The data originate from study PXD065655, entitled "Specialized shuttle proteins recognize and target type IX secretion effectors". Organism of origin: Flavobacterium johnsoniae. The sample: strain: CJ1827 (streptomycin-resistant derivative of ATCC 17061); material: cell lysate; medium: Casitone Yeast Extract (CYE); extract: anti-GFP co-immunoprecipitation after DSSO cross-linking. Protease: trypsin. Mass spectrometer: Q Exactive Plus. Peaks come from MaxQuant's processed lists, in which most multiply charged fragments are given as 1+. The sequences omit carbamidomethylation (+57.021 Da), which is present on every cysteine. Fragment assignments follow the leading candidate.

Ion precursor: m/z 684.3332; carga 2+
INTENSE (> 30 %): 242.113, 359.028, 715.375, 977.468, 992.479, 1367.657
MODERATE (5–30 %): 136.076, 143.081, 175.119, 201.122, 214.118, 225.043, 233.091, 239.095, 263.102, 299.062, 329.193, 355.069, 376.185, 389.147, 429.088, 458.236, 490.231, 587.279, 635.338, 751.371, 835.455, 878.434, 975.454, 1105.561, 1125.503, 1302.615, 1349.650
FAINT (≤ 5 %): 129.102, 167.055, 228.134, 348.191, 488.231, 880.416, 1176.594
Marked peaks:
y_1 +R: 175.12
y_3 +GP: 329.19
y_4 +E: 458.24
y_5 +E: 587.28
y_6 +K: 715.38
y_7 +Y: 878.43
y_8 +N: 992.48
y_9 +L: 1105.56
y_10 +A: 1176.59
b_2 +(fo)-YA: 263.10
b_3 +L: 376.19
b_4 +N: 490.23
y_8-NH3: 975.45
y_8-NH3²⁺: 488.23
a_3: 348.19
precursor: 1367.66
Imm-Y: 136.08
Candidate: (fo)-YALNYKEEGPR - highly likely, 90%
Formula: C61H90N16O20; Calculated mass: 1366.6517 Da; Error: +0.1 ppm; Intensity explained: 49%; Bond coverage: 9 of 10; Protein: S1/P1 Nuclease (SAMN05444388_110104, A0A1M5SRC4); Residues: 63-73; Taxon: Flavobacterium johnsoniae; Neutral mass: 1366.652 Da; Order not shown by the fragments: G9-P10